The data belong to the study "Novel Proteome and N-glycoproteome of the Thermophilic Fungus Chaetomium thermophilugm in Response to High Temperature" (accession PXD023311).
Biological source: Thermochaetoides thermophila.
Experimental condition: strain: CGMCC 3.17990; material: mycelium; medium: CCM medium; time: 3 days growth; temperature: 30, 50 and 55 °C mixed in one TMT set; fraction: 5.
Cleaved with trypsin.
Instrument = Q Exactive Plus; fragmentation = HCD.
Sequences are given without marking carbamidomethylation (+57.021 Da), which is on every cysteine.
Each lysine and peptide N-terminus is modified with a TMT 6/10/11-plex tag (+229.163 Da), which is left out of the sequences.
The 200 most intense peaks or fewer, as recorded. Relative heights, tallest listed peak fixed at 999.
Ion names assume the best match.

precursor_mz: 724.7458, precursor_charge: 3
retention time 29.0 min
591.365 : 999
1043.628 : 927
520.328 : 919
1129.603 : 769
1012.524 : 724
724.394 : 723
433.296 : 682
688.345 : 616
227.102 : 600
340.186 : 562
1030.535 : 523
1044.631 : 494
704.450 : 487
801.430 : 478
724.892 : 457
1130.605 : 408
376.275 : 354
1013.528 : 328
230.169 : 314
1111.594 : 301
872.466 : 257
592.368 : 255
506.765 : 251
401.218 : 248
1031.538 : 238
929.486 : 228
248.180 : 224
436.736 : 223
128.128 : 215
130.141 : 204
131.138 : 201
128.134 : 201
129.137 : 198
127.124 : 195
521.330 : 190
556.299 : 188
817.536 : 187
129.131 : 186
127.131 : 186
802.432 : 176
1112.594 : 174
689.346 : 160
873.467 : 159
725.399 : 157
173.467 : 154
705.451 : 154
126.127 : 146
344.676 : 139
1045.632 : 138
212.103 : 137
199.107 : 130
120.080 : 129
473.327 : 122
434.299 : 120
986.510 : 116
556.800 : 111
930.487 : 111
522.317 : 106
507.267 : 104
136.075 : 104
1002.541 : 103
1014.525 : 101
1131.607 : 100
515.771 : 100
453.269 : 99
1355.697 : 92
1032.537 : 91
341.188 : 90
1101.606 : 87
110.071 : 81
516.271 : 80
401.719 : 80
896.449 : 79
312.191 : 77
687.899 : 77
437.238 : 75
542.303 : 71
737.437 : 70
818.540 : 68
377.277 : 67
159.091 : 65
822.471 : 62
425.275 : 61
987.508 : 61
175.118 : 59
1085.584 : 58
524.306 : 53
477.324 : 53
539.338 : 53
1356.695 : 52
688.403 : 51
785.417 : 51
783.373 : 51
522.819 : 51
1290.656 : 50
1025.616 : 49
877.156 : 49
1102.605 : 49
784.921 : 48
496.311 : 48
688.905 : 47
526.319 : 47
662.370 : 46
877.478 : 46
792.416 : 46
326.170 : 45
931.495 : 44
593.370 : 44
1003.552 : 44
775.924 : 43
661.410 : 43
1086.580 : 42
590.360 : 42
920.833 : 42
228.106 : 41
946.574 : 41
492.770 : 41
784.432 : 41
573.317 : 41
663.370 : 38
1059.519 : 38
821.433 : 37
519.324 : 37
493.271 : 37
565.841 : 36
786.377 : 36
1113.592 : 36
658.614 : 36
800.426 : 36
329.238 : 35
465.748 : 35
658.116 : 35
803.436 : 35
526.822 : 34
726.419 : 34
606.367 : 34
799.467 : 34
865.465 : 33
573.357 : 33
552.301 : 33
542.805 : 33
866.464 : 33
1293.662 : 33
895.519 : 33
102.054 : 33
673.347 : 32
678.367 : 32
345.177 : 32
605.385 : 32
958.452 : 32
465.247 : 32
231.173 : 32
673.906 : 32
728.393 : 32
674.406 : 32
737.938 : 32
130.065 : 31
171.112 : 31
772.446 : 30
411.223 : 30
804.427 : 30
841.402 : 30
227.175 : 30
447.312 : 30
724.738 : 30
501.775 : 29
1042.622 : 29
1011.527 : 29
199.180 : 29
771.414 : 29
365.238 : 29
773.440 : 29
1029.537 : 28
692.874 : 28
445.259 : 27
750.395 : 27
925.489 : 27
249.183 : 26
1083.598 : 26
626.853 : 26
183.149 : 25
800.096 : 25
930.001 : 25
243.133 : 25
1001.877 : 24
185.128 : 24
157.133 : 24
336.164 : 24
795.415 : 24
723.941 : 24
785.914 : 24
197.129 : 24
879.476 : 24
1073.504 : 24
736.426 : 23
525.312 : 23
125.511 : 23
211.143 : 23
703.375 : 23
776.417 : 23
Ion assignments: 376.28 = y1 +K, 433.30 = y2 +G, 520.33 = y3 +S, 591.37 = y4 +A, 704.45 = y5 +L, 817.54 = y6 +L, 946.57 = y7 +E, 1043.63 = y8 +P, 522.32 = y8++, 445.26 = b2 +TN, 573.32 = b3 +Q, 688.35 = b4 +D, 801.43 = b5 +L, 872.47 = b6 +A, 929.49 = b7 +G, 1030.54 = b8 +T, 1129.60 = b9 +V, 1355.70 = b11 +PE, 573.36 = y4-H2O, 1025.62 = y8-H2O, 1012.52 = b8-H2O, 1111.59 = b9-H2O, 1002.54 = a8, 1101.61 = a9, 157.13 = int LA-CO, 185.13 = int LA, 197.13 = int VP, 199.11 = int PE-CO, 199.18 = int LL-CO, 227.10 = int PE, 227.18 = int LL, 243.13 = int EL, 326.17 = int VPE, 340.19 = int PEL, 453.27 = int PELL, 524.31 = int PELLA, 102.05 = imm E, 230.17 = cleaved tag, 126.13 = reporter, 127.12 = reporter, 127.13 = reporter, 128.13 = reporter, 128.13 = reporter, 129.13 = reporter, 129.14 = reporter, 130.14 = reporter, 131.14 = reporter, 228.11 = int PE isotope, 231.17 = cleaved tag isotope, 341.19 = int PEL isotope, 377.28 = y1 isotope, 434.30 = y2 isotope, 521.33 = y3 isotope, 522.82 = y8++ isotope, 525.31 = int PELLA isotope, 592.37 = y4 isotope, 593.37 = y4 2nd isotope, 689.35 = b4 isotope, 705.45 = y5 isotope, 802.43 = b5 isotope, 803.44 = b5 2nd isotope, 818.54 = y6 isotope, 873.47 = b6 isotope, 930.49 = b7 isotope, 931.50 = b7 2nd isotope, 1003.55 = a8 isotope, 1013.53 = b8-H2O isotope, 1014.53 = b8-H2O 2nd isotope, 1031.54 = b8 isotope, 1032.54 = b8 2nd isotope, 1044.63 = y8 isotope, 1045.63 = y8 2nd isotope, 1102.61 = a9 isotope, 1112.59 = b9-H2O isotope, 1113.59 = b9-H2O 2nd isotope, 1130.61 = b9 isotope, 1131.61 = b9 2nd isotope, 1356.70 = b11 isotope
Peptide: TNQDLAGTVPELLASGK
Certainty: secure, 99%
Could also be: -
Mods: only the fixed ones; Theoretical neutral mass: 2171.2203 Da; Matched intensity: 68%; Cleavages seen: 15 of 16; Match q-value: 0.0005; Protein: Protein BCP1 (CTHT_0034510, G0S6D3); Residues: 136-152; Species: Chaetomium thermophilum